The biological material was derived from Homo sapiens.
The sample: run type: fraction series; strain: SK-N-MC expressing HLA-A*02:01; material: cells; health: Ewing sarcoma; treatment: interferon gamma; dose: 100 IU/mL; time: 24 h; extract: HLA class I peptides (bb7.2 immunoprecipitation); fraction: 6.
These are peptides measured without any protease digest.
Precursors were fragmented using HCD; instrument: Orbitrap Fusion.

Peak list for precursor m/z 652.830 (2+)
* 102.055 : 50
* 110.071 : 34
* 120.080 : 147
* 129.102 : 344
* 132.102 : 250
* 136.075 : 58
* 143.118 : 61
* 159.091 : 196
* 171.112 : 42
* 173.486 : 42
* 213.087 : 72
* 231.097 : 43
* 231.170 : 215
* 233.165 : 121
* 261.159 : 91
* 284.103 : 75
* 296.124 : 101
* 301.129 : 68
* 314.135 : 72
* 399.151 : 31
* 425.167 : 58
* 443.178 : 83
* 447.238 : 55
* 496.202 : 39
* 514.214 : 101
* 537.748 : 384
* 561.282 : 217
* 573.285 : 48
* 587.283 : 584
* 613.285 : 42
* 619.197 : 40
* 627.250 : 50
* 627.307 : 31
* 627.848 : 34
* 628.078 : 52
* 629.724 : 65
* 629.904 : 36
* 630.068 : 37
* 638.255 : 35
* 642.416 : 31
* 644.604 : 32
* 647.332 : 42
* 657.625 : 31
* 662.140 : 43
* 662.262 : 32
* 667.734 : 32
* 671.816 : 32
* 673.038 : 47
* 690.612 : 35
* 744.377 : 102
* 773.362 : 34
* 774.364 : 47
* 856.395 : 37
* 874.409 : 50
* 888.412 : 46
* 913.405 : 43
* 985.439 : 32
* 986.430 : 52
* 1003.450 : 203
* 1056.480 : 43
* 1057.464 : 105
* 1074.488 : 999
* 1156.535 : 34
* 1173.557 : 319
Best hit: FLWNPDTEAVL
How sure: secure, 99%
Mods: none
Monoisotopic mass: 1303.6449 Da
Explained intensity: 61%
Cleavages seen: 8 of 10
Protein: Neurofibromin (NF1, P21359)
Position in protein: 694-704
Neutral mass: 1303.645 Da
Order not shown by the fragments: F1-L2, P5-D6
Peak annotations: b9 = 1074.488, b10 = 1173.557, y1 = 132.102, b4 = 561.282, y2 = 231.170, b8 = 1003.450, imm. W = 159.091, imm. F = 120.080, a2 = 233.165, b9-NH3 = 1057.464, y7 = 744.377, int. PDT-H2O = 296.124, int. PDTEA = 514.214, b2 = 261.159, int. PDTE = 443.178, int. PD = 213.087, int. PDT = 314.135, int. WN = 301.129, int. AV-CO = 143.118, b3 = 447.238, b8-NH3 = 986.430, imm. E = 102.055, b7 = 874.409, b9-H2O = 1056.480, int. TE = 231.097, int. PDTEAV = 613.285, int. AV = 171.112, b7-H2O = 856.395, b6 = 773.362, b10-NH3 = 1156.535, b8-H2O = 985.439